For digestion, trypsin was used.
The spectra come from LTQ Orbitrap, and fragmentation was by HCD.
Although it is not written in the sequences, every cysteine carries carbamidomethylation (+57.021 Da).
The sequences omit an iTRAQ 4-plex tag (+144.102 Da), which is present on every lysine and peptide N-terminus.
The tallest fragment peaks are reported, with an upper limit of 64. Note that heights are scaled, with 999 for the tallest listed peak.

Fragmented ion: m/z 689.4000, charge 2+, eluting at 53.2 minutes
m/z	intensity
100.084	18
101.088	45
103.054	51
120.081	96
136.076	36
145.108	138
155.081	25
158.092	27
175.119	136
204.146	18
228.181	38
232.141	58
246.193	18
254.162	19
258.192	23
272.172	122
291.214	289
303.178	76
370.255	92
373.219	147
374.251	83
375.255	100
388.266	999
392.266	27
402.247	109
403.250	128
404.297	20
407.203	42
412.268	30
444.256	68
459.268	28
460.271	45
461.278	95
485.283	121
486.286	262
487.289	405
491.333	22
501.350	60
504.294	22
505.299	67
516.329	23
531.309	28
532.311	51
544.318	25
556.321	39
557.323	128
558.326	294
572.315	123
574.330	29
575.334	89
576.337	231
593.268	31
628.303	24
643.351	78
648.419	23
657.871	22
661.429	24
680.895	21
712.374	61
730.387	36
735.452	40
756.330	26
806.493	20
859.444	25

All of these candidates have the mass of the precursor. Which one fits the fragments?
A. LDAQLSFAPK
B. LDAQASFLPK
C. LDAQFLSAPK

The answer is B, LDAQASFLPK.

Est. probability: 0.99
Fragment matches: 120.081: imm F, 145.108: whole tag, 258.192: b1, 291.214: y1, 370.255: y2-H2O, 373.219: b2, 388.266: y2, 444.256: b3, 459.268: y7-NH3(2+), 501.350: y3, 544.318: a4, 572.315: b4, 643.351: b5, 648.419: y4, 712.374: b6-H2O, 730.387: b6, 735.452: y5, 806.493: y6, 859.444: b7-H2O